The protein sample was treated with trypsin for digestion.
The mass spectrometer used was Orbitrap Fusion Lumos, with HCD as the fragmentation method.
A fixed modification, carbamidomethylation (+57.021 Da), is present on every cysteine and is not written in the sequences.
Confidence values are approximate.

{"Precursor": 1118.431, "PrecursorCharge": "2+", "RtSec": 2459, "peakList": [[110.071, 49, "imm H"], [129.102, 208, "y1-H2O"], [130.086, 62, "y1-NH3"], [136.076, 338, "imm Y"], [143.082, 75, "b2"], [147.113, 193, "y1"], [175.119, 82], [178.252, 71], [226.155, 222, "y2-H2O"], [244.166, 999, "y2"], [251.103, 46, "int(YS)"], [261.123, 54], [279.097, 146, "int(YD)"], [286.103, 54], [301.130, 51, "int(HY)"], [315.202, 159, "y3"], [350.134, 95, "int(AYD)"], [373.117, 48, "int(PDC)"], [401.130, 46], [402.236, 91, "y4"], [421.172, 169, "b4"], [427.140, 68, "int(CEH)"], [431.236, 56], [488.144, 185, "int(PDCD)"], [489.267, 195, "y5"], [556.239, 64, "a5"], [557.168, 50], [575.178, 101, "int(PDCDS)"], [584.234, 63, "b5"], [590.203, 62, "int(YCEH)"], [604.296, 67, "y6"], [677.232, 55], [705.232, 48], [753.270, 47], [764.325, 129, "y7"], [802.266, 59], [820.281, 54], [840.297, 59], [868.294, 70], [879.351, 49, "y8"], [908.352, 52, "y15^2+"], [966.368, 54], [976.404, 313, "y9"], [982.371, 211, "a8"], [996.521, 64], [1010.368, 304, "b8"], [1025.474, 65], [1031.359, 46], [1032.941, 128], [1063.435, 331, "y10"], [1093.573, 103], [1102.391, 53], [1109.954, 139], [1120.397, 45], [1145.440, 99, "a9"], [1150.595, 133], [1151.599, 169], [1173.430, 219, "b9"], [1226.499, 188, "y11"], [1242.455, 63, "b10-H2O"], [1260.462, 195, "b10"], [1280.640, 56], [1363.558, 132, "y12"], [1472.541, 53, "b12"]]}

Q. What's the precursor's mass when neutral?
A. The neutral mass is 2234.847 Da, from (m/z − 1.00728) × 2.

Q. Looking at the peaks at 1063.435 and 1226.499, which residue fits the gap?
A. A gap of 163.064 fits tyrosine (Y), residue mass 163.063.

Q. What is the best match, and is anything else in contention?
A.
- AAYDYCEHYSPDCDSSAPK (very strong, 99%)

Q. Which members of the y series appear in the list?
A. y1, y2, y3, y4, y5, y6, y7, y8, y9, y10, y11, y12 and y15.

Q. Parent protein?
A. Collagen alpha-1(XI) chain (COL11A1, P12107), residues 231 to 249.